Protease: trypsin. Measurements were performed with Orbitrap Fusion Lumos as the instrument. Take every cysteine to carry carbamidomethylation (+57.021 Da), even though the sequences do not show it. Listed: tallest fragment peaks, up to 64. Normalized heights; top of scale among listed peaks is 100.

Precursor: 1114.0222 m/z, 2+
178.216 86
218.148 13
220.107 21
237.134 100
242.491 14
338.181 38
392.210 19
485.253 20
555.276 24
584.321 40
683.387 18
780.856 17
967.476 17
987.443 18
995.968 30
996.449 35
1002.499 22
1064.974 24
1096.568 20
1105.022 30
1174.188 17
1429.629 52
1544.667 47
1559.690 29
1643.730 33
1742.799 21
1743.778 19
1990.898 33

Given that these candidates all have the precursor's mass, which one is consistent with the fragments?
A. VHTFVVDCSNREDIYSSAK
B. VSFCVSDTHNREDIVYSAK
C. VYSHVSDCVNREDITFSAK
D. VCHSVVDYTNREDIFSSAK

Answer: A
A count of matched b and y ions gives 15 for A, 1 for B, 1 for C and 2 for D.

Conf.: 0.99
Peak annotations: b2 (237.134) | y12 (1429.629) | y13 (1544.667) | b5 (584.321) | b3 (338.181) | b17-18^2 (996.449) | y14 (1643.730) | y17 (1990.898) | p-18^2 (1105.022) | y17^2 (995.968) | b13 (1559.690) | y5 (555.276) | y15 (1742.799) | b4 (485.253) | y4 (392.210) | y17-17^2 (987.443) | b6 (683.387) | y2 (218.148)